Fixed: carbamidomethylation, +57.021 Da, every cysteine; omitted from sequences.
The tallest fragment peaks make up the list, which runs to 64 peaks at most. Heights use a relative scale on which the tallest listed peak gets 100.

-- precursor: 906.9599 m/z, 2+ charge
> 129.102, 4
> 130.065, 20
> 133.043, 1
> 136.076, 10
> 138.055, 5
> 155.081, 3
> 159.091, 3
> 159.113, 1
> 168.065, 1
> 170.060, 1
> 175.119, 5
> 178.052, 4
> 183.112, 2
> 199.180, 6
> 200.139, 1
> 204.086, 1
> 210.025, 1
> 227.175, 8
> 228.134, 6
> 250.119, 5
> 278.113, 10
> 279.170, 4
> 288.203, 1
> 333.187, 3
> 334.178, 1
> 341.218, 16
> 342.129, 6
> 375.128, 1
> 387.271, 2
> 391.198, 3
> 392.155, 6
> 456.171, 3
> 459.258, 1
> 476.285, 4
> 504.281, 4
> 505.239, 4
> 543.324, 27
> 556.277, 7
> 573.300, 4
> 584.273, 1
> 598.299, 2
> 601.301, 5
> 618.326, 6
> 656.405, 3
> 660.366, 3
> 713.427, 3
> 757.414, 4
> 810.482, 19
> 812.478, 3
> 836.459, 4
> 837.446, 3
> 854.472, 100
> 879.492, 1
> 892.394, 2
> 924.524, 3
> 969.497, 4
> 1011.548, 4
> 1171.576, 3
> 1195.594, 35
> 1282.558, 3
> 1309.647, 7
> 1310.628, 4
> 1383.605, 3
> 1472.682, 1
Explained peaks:
- 175.119: y1 +R
- 288.203: y2 +L
- 387.271: y3 +V
- 660.366: y6 +GSE
- 757.414: y7 +P
- 854.472: y8 +P
- 969.497: y9 +D
- 1195.594: y11 +PE
- 598.299: y11++
- 1309.647: y12 +N
- 227.175: b2 +LL
- 341.218: b3 +N
- 504.281: b4 +Y
- 618.326: b5 +N
- 836.459: y8-H2O
- 837.446: y8-NH3
- 601.301: b5-NH3
- 199.180: a2
- 476.285: a4
- 155.081: internal-PG
- 200.139: internal-LN-CO
- 228.134: internal-LN
- 250.119: internal-NY-CO
- 278.113: internal-NY
- 342.129: internal-PED
- 391.198: internal-LNY
- 392.155: internal-NYN
- 456.171: internal-NPED
- 505.239: internal-LNYN
- 136.076: immonium Y
Top hit: LLNYNPEDPPGSEVLR
Estimated probability: 99%
Modified residues: none
Molecular formula: C80H125N21O27
Monoisotopic mass: 1811.9054 Da
Error: -0.1 ppm
Matched intensity: 65%
Bonds covered: 11 of 15
Protein match: Serum paraoxonase/lactonase 3 (PON3, Q15166)
Residues: 290-305
Neutral mass: 1811.905 Da
Stretches of unproven order: P6-E7, G11-E13

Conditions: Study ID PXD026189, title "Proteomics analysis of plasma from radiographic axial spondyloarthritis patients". Species sampled: Homo sapiens. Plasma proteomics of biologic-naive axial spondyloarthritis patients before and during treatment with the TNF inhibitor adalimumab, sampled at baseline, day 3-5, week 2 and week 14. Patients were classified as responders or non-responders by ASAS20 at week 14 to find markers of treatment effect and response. Sample details: material: depleted plasma; treatment: adalimumab; clinical group: axial spondyloarthritis, non-responder. Digestion: trypsin. The instrument was Q Exactive HF.